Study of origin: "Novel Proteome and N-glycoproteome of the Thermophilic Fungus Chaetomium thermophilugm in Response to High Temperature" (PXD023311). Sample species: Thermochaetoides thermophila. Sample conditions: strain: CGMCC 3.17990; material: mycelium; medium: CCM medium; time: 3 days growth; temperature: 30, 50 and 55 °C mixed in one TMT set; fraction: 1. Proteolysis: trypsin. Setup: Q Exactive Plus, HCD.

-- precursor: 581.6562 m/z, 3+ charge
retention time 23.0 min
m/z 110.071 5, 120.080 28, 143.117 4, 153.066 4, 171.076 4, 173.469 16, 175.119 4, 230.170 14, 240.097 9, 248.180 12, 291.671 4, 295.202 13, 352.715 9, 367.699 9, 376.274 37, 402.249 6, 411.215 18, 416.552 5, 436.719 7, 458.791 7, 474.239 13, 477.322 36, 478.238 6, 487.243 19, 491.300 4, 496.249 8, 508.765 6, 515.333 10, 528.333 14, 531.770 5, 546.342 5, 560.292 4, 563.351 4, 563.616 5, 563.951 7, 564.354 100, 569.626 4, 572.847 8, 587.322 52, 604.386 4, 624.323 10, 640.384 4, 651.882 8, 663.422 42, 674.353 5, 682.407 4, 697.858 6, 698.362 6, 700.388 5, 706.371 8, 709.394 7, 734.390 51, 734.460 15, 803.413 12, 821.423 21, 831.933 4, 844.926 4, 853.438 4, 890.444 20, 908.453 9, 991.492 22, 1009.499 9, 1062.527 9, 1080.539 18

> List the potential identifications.
(+229.16)-EDIFSSTAVSTK(+229.16)
Match probability: 99%

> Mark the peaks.
120.080 immonium F; 230.170 cleaved tag; 376.274 y1; 474.239 b2; 477.322 y2; 546.342 y3-H2O; 564.354 y3; 587.322 b3; 663.422 y4; 734.390 b4; 734.460 y5; 803.413 b5-H2O; 821.423 b5; 890.444 b6-H2O; 908.453 b6; 991.492 b7-H2O; 1009.499 b7; 1062.527 b8-H2O; 1080.539 b8